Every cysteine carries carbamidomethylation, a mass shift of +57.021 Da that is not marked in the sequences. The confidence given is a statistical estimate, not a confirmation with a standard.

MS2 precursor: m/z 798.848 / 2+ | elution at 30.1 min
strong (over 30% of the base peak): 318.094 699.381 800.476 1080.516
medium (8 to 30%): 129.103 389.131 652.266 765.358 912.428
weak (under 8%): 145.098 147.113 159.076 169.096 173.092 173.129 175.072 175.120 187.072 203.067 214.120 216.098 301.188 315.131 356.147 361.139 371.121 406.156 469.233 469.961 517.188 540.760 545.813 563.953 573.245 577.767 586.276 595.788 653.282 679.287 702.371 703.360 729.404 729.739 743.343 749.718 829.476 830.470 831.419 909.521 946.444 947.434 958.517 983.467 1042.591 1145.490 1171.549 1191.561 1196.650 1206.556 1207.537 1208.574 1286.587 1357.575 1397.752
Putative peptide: SDDAQPAFLTCTDR
Reliability: 0.99
Modified residues: only the fixed ones
Formula: C65H101N19O26S
Matched intensity: 48%
Order not shown by the fragments: S1-D2, L9-D13
Peak assignments: y9 1080.52 | b3 318.09 | b4 389.13 | y6 765.36 | y7 912.43 | y1 175.12 | b2 203.07 | b5 517.19 | y9(2+) 540.76 | int. DA 187.07 | y10 1208.57 | y8 983.47 | b4-H2O 371.12 | int. DAQ 315.13 | y10-H2O(2+) 595.79 | a4 361.14 | int. DA-CO 159.08 | int. PA 169.10 | a2 175.07

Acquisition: Peptides were generated by digestion with trypsin. Precursors were fragmented using HCD; instrument: LTQ Orbitrap Elite.